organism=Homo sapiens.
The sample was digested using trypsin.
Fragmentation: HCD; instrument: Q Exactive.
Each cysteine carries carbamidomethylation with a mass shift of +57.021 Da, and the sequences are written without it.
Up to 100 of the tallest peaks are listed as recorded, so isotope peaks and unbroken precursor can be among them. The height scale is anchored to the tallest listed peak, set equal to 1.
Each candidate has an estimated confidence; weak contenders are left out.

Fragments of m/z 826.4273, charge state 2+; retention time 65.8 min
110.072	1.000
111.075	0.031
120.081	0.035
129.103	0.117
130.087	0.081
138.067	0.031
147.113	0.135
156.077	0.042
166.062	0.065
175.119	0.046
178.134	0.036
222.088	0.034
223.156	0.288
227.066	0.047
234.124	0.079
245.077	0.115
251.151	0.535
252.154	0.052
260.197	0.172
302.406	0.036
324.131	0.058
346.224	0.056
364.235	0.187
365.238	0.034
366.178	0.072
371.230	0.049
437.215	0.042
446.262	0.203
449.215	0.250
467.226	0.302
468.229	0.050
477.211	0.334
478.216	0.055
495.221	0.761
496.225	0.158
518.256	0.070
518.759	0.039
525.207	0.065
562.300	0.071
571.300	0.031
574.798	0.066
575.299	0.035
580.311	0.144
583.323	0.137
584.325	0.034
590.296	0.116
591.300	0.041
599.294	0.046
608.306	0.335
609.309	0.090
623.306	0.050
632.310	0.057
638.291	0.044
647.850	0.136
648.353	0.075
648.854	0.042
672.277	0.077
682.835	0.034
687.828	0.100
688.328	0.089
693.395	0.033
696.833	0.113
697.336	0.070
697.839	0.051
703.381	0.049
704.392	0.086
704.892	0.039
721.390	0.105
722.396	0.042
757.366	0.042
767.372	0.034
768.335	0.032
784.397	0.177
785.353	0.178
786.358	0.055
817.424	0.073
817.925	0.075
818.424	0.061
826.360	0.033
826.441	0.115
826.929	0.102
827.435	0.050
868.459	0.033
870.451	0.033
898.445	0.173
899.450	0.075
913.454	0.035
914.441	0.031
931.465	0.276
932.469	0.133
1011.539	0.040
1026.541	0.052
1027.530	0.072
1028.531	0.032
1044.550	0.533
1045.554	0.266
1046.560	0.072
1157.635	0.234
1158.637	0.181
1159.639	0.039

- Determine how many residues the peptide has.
  14 residues.

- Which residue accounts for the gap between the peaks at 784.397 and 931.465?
  That is a gap of 147.068, so it matches phenylalanine (F) (residue mass 147.068).

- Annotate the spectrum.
  147.113 -> y1 | 260.197 -> y2 | 446.262 -> y4 | 583.323 -> y5 | 784.397 -> y7 | 931.465 -> y8 | 1044.550 -> y9 | 1157.635 -> y10 | 647.850 -> y11^2 | 704.392 -> y12^2 | 245.077 -> b2 | 495.221 -> b4 | 608.306 -> b5 | 721.390 -> b6 | 868.459 -> b7 | 632.310 -> b11^2 | 696.833 -> b12^2 | 129.103 -> y1-H2O | 130.087 -> y1-NH3 | 371.230 -> y3-H2O | 767.372 -> y7-NH3 | 913.454 -> y8-H2O | 914.441 -> y8-NH3 | 1026.541 -> y9-H2O | 1027.530 -> y9-NH3 | 227.066 -> b2-H2O | 477.211 -> b4-H2O | 590.296 -> b5-H2O | 703.381 -> b6-H2O | 623.306 -> b11-H2O^2 | 687.828 -> b12-H2O^2 | 467.226 -> a4 | 580.311 -> a5 | 693.395 -> a6 | 817.424 -> precursor-H2O^2 | 223.156 -> int. LH-CO | 251.151 -> int. LH | 324.131 -> int. HGE | 364.235 -> int. LHI | 366.178 -> int. DLH | 437.215 -> int. HGEI | 110.072 -> H immonium | 120.081 -> F immonium | 111.075 -> H immonium isotope | 252.154 -> int. LH isotope | 365.238 -> int. LHI isotope | 468.229 -> a4 isotope | 478.216 -> b4-H2O isotope | 496.225 -> b4 isotope | 584.325 -> y5 isotope | 591.300 -> b5-H2O isotope | 609.309 -> b5 isotope | 648.353 -> y11^2 isotope | 648.854 -> y11^2 2nd isotope | 688.328 -> b12-H2O^2 isotope | 697.336 -> b12^2 isotope | 697.839 -> b12^2 2nd isotope | 704.892 -> y12^2 isotope | 722.396 -> b6 isotope | 817.925 -> precursor-H2O^2 isotope | 818.424 -> precursor-H2O^2 2nd isotope | 932.469 -> y8 isotope | 1028.531 -> y9-NH3 isotope | 1045.554 -> y9 isotope | 1046.560 -> y9 2nd isotope | 1158.637 -> y10 isotope | 1159.639 -> y10 2nd isotope

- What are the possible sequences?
  EDLHILFSNHGEIK (secure, 99%)

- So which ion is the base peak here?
  Peak at m/z 110.072, assigned H immonium: the immonium ion of histidine.